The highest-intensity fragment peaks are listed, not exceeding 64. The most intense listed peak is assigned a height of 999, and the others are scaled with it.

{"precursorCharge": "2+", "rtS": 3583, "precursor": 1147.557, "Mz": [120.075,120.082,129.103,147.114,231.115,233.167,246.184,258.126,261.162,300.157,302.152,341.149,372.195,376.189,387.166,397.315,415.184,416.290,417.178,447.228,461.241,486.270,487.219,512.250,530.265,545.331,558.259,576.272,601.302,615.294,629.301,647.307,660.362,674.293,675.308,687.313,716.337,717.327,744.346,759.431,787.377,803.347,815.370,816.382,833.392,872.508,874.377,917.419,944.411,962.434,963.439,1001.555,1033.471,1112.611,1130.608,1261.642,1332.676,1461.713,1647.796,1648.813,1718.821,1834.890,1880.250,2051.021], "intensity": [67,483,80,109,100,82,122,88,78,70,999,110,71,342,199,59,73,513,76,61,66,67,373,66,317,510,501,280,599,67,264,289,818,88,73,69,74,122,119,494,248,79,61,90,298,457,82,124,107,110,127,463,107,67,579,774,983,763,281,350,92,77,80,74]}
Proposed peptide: [Acetyl]-GTFLDAWEAMEELVDEGLVK (0.99)
Modified residues: acetylation on the N-terminus; Molecular formula: C103H156N22O35S; Intensity explained: 73%; Bond coverage: 15 of 19; Protein match: Aldo-keto reductase family 1 member B15 (AKR1B15, C9JRZ8); Protein positions: 136-155; Order taken from the database: G1-L4, G17-L18
Matched peaks: y1 147.114, y2 246.184, y4 416.290, y5 545.331, y6 660.362, y7 759.431, y8 872.508, y9 1001.555, y10 1130.608, y11 1261.642, y12 1332.676, y13 1461.713, y14 1647.796, y15 1718.821, y16²⁺ 917.419, b4 461.241, b5 576.272, b6 647.307, b7 833.392, b8 962.434, b9 1033.471, y1-H2O 129.103, y10-H2O 1112.611, b5-H2O 558.259, b6-H2O 629.301, b7-H2O 815.370, b8-H2O 944.411, internal FL-CO 233.167, internal AW 258.126, internal FL 261.162, internal LDA 300.157, internal FLD 376.189, internal AWE 387.166, internal DEGL 415.184, internal FLDA 447.228, F immonium 120.082, b8+i 963.439, y14+i 1648.813

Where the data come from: Source organism: Homo sapiens. The peptides come from proteins digested with trypsin. Ions fragmented via HCD.